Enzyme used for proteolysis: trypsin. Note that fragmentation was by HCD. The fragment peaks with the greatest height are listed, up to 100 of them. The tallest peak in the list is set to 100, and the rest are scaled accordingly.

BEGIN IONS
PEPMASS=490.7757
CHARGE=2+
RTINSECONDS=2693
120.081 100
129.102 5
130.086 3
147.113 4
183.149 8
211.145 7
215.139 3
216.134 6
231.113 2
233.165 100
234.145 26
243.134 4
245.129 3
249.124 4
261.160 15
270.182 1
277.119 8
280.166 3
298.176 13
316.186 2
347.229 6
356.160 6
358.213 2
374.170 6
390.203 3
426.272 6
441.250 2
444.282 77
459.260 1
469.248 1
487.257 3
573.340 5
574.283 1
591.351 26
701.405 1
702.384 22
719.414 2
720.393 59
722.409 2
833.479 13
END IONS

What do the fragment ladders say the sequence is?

The 2+ precursor at m/z 490.7757 corresponds to a neutral mass of 979.537 Da.

We read the y series from the C-terminus, starting from water plus a proton (19.018):
y1 147.113: +128.095 = K
y2 234.145: +87.032 = S
y3 347.229: +113.084 = L/I
y4 444.282: +97.053 = P
y5 591.351: +147.069 = F
y6 720.393: +129.042 = a mass that would fit E
y7 833.479: +113.086 = L/I
Taking the last y ion from MH+ leaves 147.07 = F

Take a proton (1.007) as the start and read the b series from the N-terminus:
b2 261.160: +260.153 = maybe F + L/I; order not shown
b3 390.203: +129.043 = a mass that would fit E

The steps fix FL<129.043>FPLSK, where a mass stands for residues that they leave open. I and L are not distinguished.

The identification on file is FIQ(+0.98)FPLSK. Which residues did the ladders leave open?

129.043 Da is Q(+0.98), whose residues add up to 129.043.
Its calculated mass is 979.538 Da, and the precursor gives 979.537.

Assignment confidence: very strong
Marked peaks: immonium F 120.081, y1-18 129.102, y1-17 130.086, y1 147.113, int. PL-28 183.149, int. PL 211.145, int. IQ(+0.98)-28 215.139, y2-18 216.134, a2 233.165, y2 234.145, int. IQ(+0.98) 243.134, int. FP 245.129, int. Q(+0.98)F-28 249.124, b2 261.160, int. Q(+0.98)F 277.119, int. PLS-18 280.166, int. PLS 298.176, y3 347.229, int. FPL 358.213, int. Q(+0.98)FP 374.170, b3 390.203, y4-18 426.272, y4 444.282, int. IQ(+0.98)FP 487.257, y5-18 573.340, y5 591.351, y6-18 702.384, y6 720.393, y7 833.479